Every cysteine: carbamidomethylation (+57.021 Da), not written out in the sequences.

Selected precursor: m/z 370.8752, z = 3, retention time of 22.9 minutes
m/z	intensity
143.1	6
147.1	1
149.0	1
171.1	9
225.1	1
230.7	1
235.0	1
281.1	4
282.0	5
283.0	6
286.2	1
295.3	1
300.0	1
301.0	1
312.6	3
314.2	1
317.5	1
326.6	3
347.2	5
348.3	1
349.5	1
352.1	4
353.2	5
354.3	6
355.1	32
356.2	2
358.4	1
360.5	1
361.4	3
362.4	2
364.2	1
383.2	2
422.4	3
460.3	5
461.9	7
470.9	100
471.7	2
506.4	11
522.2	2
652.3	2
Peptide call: VAPHALSM(+15.99)LR
How sure: fairly high
Share of listed intensity explained: 51%
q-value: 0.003
Measured neutral mass: 1109.604 Da
Order not fixed by the main ion series: H4-R10
Peaks accounted for: [(143.1, "a2"), (171.1, "b2"), (422.4, "y7(2+)"), (470.9, "y8(2+)"), (506.4, "y9(2+)")]

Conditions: The sample was obtained from Mycobacterium tuberculosis variant bovis BCG. The proteomes of membrane vesicles (extracellular vesicles) from Mycobacterium bovis BCG were compared between two culture conditions: static culture in Sauton's medium, used for vaccine production, and planktonic culture in Mueller-Hinton II broth. Two samples came from each condition. Vesicle proteins (10 µg) separated by 12% SDS-PAGE, Coomassie stained, 4 gel pieces per lane excised, reduced, alkylated, trypsin in-gel digested; nanoLC-MS/MS on Orbitrap Velos Pro with Advance UHPLC. Proteins were digested with trypsin. Which instrument? LTQ Orbitrap Velos Pro. Expect fragment mass errors of up to 0.5 m/z.